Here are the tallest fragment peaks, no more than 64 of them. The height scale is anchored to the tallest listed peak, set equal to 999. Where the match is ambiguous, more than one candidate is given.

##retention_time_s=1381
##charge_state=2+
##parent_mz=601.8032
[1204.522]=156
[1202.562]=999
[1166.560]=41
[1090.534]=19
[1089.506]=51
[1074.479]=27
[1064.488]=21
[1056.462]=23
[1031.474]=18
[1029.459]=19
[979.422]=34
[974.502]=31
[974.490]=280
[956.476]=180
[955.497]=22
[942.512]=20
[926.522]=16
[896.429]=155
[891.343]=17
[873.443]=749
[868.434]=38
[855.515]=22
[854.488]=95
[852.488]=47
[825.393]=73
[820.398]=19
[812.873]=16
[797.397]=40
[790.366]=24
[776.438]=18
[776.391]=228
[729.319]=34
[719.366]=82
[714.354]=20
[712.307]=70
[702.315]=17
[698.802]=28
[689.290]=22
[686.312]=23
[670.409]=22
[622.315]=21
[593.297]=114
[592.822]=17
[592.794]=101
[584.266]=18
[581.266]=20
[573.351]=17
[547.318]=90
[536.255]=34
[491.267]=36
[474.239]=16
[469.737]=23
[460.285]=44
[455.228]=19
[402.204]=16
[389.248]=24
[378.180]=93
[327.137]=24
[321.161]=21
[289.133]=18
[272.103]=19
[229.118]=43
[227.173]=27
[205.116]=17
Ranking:
- IDTPGGDSAITR	near certain, 99%
Modified residues: none
Molecular formula: C49H83N15O20
Calculated monoisotopic mass: 1201.5939 Da
Error: -1.7 ppm
Backbone bonds with an ion: 8 of 11
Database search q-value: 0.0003
Order not fixed by the main ion series: G6-D7, I10-R12
Peaks accounted for: y3 = 389.248 | y4 = 460.285 | y5 = 547.318 | y7 = 719.366 | y8 = 776.391 | y9 = 873.443 | y10 = 974.490 | y11 = 1089.506 | b2 = 229.118 | y10-H2O = 956.476 | y11-H2O++ = 536.255 | p-H2O++ = 592.794 | p-NH3++ = 593.297

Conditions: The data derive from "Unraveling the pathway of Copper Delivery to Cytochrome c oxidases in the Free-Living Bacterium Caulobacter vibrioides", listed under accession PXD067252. The sample was taken from Caulobacter vibrioides NA1000. Experimental condition: strain: NA1000; material: whole cells. The enzyme used for digestion was trypsin. Note that the instrument was timsTOF Pro.